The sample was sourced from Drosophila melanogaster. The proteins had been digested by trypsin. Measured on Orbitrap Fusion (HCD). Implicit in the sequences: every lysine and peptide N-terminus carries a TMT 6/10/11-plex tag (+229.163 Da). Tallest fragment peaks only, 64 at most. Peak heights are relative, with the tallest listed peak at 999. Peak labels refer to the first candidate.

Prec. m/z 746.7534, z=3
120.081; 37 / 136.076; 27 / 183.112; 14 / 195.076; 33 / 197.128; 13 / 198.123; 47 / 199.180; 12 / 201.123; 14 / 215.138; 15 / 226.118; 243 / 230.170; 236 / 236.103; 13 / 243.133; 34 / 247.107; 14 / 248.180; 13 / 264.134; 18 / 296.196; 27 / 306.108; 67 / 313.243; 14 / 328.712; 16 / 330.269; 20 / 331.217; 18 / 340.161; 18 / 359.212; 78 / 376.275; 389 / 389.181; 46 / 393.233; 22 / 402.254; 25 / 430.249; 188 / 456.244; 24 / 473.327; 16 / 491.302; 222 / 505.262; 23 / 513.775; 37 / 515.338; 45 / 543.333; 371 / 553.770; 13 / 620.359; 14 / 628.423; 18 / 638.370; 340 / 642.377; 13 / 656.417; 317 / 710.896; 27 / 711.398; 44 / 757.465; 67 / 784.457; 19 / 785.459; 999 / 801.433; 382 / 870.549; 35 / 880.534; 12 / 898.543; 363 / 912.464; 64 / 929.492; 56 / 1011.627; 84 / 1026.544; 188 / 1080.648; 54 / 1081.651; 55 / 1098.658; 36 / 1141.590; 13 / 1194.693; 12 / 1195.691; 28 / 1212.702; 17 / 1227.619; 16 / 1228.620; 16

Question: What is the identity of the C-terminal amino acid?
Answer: Lysine (K).

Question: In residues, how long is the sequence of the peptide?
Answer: It has 15 residues.

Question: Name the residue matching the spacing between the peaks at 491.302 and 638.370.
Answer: A difference of 147.068 is observed; it matches phenylalanine (F), residue mass 147.068.

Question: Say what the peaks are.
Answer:
* 376.28 = y1
* 491.30 = y2
* 638.37 = y3
* 801.43 = y4
* 929.49 = y5
* 1026.54 = y6
* 513.78 = y6 2+
* 1227.62 = y8
* 359.21 = b1
* 430.25 = b2
* 543.33 = b3
* 656.42 = b4
* 785.46 = b5
* 898.54 = b6
* 1011.63 = b7
* 1098.66 = b8
* 1212.70 = b9
* 620.36 = y3-H2O
* 912.46 = y5-NH3
* 456.24 = y5-H2O 2+
* 505.26 = y6-NH3 2+
* 880.53 = b6-H2O
* 1080.65 = b8-H2O
* 1194.69 = b9-H2O
* 331.22 = a1
* 402.25 = a2
* 515.34 = a3
* 628.42 = a4
* 757.47 = a5
* 870.55 = a6
* 183.11 = internal-LS-H2O
* 198.12 = internal-PQ-CO
* 201.12 = internal-LS
* 215.14 = internal-LE-CO
* 226.12 = internal-PQ
* 243.13 = internal-LE
* 340.16 = internal-NPQ
* 389.18 = internal-PQY
* 120.08 = imm F
* 136.08 = imm Y
* 230.17 = whole tag
* 1081.65 = b8-H2O iso1
* 1228.62 = y8 iso1

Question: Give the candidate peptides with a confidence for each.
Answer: EAILEILSNPQYFDK
Confidence in the match: near certain, 99%

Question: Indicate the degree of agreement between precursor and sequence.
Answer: Calc. m/z 746.7523, error +1.5 ppm.

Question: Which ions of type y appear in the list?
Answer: y1, y2, y3, y4, y5, y6 and y8.

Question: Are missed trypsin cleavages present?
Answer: No.